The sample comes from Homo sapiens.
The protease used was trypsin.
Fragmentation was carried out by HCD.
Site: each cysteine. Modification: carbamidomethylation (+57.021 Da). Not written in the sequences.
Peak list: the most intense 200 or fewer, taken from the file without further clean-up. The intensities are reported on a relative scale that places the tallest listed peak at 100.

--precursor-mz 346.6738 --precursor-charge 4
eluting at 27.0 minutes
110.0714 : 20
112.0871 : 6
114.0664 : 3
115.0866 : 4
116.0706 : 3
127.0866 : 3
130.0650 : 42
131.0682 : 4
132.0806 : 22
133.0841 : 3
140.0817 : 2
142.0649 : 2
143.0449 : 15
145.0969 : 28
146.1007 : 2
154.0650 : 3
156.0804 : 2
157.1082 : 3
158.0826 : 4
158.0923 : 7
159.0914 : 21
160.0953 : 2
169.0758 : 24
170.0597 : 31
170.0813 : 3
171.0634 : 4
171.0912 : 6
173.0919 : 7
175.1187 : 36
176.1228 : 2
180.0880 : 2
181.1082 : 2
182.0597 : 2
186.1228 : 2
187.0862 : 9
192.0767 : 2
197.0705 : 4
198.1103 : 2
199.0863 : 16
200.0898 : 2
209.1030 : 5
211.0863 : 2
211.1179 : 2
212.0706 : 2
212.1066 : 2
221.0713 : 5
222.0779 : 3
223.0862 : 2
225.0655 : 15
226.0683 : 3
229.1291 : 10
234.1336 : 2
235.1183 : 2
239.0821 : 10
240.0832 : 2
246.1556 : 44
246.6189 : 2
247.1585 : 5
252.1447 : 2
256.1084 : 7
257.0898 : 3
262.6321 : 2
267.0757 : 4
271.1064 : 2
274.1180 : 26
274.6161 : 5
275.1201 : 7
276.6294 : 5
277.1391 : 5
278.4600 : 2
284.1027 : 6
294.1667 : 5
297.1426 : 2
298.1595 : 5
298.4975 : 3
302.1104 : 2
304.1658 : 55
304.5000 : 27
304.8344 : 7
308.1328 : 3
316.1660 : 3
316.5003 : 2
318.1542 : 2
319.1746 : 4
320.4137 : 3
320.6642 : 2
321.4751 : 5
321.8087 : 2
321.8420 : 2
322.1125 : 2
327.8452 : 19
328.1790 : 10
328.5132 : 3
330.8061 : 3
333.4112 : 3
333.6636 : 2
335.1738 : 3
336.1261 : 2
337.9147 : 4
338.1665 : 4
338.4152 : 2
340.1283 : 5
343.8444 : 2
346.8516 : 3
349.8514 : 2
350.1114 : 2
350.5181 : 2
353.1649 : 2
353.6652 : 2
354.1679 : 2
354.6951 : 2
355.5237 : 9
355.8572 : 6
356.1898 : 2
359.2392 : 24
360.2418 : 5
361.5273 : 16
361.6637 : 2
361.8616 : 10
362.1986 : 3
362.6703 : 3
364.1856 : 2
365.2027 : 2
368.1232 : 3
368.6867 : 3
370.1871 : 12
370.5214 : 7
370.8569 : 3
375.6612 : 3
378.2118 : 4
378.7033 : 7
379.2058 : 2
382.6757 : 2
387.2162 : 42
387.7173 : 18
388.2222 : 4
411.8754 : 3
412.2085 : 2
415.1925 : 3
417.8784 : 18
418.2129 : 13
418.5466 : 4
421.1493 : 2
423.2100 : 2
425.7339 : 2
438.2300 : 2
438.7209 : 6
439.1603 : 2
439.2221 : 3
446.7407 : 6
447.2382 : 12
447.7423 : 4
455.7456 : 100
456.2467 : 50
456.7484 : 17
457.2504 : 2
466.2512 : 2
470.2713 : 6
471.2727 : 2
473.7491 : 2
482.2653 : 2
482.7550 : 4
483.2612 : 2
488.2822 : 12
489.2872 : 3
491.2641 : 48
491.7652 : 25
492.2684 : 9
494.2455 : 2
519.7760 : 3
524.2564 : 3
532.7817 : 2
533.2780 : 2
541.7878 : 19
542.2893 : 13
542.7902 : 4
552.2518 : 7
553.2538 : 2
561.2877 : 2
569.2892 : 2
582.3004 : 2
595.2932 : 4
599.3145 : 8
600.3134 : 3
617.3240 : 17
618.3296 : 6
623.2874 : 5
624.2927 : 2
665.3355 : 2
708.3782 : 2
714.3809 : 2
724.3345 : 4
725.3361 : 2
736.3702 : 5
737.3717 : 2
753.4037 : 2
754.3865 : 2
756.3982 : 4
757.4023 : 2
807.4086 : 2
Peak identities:
| m/z | ion |
|---|---|
| 175.1187 | y1 |
| 246.1556 | y2 |
| 359.2392 | y3 |
| 488.2822 | y4 |
| 617.3240 | y5 |
| 387.2162 | y6++ |
| 455.7456 | y7++ |
| 304.1658 | y7+++ |
| 491.2641 | y8++ |
| 327.8452 | y8+++ |
| 541.7878 | y9++ |
| 361.5273 | y9+++ |
| 302.1104 | b2 |
| 157.1082 | y1-H2O |
| 158.0923 | y1-NH3 |
| 229.1291 | y2-NH3 |
| 470.2713 | y4-H2O |
| 599.3145 | y5-H2O |
| 756.3982 | y6-NH3 |
| 378.2118 | y6-H2O++ |
| 378.7033 | y6-NH3++ |
| 446.7407 | y7-H2O++ |
| 482.7550 | y8-NH3++ |
| 532.7817 | y9-H2O++ |
| 533.2780 | y9-NH3++ |
| 284.1027 | b2-H2O |
| 274.1180 | a2 |
| 145.0969 | int. TA-CO |
| 173.0919 | int. TA |
| 181.1082 | int. AH-CO |
| 209.1030 | int. AH |
| 294.1667 | int. HR |
| 365.2027 | int. AHR |
| 415.1925 | int. REE |
| 423.2100 | int. HRE |
| 466.2512 | int. TAHR |
| 494.2455 | int. AHRE |
| 552.2518 | int. HREE |
| 110.0714 | imm(H) |
| 112.0871 | imm(R-NH3) |
| 159.0914 | imm(W) |
| 146.1007 | int. TA-CO isotope |
| 160.0953 | imm(W) isotope |
| 176.1228 | y1 isotope |
| 247.1585 | y2 isotope |
| 275.1201 | a2 isotope |
| 304.5000 | y7+++ isotope |
| 304.8344 | y7+++ 2nd isotope |
| 328.1790 | y8+++ isotope |
| 328.5132 | y8+++ 2nd isotope |
| 360.2418 | y3 isotope |
| 361.8616 | y9+++ isotope |
| 362.1986 | y9+++ 2nd isotope |
| 379.2058 | y6-NH3++ isotope |
| 387.7173 | y6++ isotope |
| 388.2222 | y6++ 2nd isotope |
| 456.2467 | y7++ isotope |
| 456.7484 | y7++ 2nd isotope |
| 457.2504 | y7++ 3rd isotope |
| 471.2727 | y4-H2O isotope |
| 483.2612 | y8-NH3++ isotope |
| 489.2872 | y4 isotope |
| 491.7652 | y8++ isotope |
| 492.2684 | y8++ 2nd isotope |
| 542.2893 | y9++ isotope |
| 542.7902 | y9++ 2nd isotope |
| 553.2538 | int. HREE isotope |
| 600.3134 | y5-H2O isotope |
| 618.3296 | y5 isotope |
| 757.4023 | y6-NH3 isotope |
Ranking: {"DWTAHREEIAR": 0.99}
Molecular formula: C59H90N20O19
Mass error: -2.2 ppm
Precursor neutral mass: 1382.666 Da
Residues whose order the peaks leave open: D1-W2